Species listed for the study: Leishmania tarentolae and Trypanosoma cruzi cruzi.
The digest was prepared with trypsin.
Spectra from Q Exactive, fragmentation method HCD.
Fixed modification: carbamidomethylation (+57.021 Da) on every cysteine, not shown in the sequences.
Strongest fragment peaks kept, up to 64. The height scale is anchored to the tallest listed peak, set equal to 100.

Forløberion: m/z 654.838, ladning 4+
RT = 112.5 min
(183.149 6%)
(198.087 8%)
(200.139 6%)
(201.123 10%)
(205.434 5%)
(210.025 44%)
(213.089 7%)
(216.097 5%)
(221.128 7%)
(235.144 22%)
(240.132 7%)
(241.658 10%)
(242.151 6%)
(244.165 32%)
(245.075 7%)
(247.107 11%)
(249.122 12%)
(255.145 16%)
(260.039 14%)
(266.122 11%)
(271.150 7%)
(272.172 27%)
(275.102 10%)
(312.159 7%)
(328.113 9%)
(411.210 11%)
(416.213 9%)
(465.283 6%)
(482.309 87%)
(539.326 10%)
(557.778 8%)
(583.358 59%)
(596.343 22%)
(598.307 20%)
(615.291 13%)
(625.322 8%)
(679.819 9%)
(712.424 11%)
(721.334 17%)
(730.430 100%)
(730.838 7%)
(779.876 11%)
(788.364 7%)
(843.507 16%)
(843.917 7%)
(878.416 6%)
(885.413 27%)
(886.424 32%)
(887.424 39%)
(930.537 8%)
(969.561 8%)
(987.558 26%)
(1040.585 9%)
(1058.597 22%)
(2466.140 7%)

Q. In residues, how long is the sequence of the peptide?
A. Length: 25 residues.

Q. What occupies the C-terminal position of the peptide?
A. R, that is, arginine.

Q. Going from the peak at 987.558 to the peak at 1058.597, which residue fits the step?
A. Delta = 71.039; match: alanine (A) (residue mass 71.037).

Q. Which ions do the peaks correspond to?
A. 272.172 [y(2)], 482.309 [y(4)], 241.658 [y(4)++], 583.358 [y(5)], 730.430 [y(6)], 843.507 [y(7)], 930.537 [y(8)], 987.558 [y(9)], 1058.597 [y(10)], 200.139 [b(2)], 416.213 [b(4)], 557.778 [b(11)++], 615.291 [b(12)++], 679.819 [b(13)++], 779.876 [b(15)++], 887.424 [b(18)++], 255.145 [y(2)-NH3], 465.283 [y(4)-NH3], 712.424 [y(6)-H2O], 969.561 [y(9)-H2O], 1040.585 [y(10)-H2O], 721.334 [b(14)-H2O++], 878.416 [b(18)-H2O++], 198.087 [internal-AGS-H2O], 201.123 [internal-TV], 216.097 [internal-AGS], 221.128 [internal-FT-CO], 245.075 [internal-DE], 249.122 [internal-FT]

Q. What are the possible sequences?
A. KATDSRGDSPVDETVAGSLFTPLPR
Reliability: very strong

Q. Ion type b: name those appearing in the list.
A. b2, b4, b11, b12, b13, b15 and b18.